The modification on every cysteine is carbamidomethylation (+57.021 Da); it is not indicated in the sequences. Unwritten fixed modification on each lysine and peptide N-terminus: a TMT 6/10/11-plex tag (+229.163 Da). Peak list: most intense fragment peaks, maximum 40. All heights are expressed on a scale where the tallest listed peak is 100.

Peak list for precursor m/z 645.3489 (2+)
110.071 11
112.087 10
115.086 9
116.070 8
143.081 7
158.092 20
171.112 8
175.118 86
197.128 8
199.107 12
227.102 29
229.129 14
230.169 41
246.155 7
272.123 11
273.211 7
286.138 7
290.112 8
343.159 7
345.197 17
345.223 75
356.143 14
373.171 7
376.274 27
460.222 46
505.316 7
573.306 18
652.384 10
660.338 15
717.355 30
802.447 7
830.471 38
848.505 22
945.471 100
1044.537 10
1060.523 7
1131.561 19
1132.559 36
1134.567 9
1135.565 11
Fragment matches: [(175.118, "y1"), (246.155, "y2"), (345.223, "y3"), (830.471, "y8"), (345.197, "b1"), (460.222, "b2"), (573.306, "b3"), (660.338, "b4"), (717.355, "b5"), (945.471, "b7"), (1044.537, "b8"), (158.092, "y1-NH3"), (229.129, "y2-NH3"), (171.112, "int GL"), (286.138, "int GLD"), (373.171, "int DLSG"), (112.087, "imm(R-NH3)"), (230.169, "cleaved tag")]
Match: DDLSGLDVAR 0.99
Chemical formula: C51[13C]4H93N14[15N]O20
Precursor error: +0.5 ppm
Matched intensity: 66%
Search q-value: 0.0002
Source protein: Homoserine dehydrogenase (CHLRE_02g109550v5, A0A2K3E2W1)
Measured neutral mass: 1288.683 Da
Residues whose order the peaks leave open: L6-D7

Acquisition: The sample was taken from Chlamydomonas reinhardtii. Experimental condition: method: TMT 6-plex, Q Exactive Plus. Digested with trypsin. Fragmented by HCD.